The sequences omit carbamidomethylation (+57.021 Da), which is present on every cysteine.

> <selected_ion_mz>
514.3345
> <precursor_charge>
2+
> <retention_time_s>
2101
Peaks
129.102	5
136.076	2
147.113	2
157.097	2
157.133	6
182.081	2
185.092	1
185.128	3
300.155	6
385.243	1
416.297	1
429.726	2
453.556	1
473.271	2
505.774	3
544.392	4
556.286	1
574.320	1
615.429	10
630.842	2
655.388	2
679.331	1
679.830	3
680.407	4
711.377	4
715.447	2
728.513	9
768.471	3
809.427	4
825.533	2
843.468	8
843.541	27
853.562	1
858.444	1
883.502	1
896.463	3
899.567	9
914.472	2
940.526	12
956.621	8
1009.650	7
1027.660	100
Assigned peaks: 129.102 is y1-H2O+, 147.113 is y1+, 157.133 is a2+, 185.128 is b2+, 300.155 is b3+, 416.297 is y3+, 544.392 is y4+, 615.429 is y5+, 728.513 is y6+, 768.471 is b7+, 825.533 is y7-H2O+, 843.541 is y7+, 956.621 is y8+, 1027.660 is prec+
Candidate: ALDIAKRLK
Confidence in the match: near certain
Modified residues: none
Elemental formula: C46H86N14O12
Monoisotopic mass: 1026.6550 Da
Precursor error: -0.5 ppm
Share of listed intensity explained: 68%
Bond coverage: 8 of 8
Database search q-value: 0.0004
Species: Homo sapiens
Stretches of unproven order: none
Looks chimeric with: GLFHTPTQK, 2+, precursor 514.78. Ions: 473.271 is y4+, 556.286 is b5+, 574.320 is y5+, 711.377 is y6+, 858.444 is y7+

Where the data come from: Sample: Homo sapiens. Immunopeptidomics of the Jurkat T-cell leukemia line, in which HLA class I peptides were isolated after cell lysis with different detergents at concentrations above or below their critical micelle concentration. The data serve to test a computational pipeline that refines peptide-spectrum assignment using the HLA allele binding specificities of the cell line. Keep in mind that nobody digested this sample with a protease before measuring it. Data were collected on Orbitrap Fusion Lumos.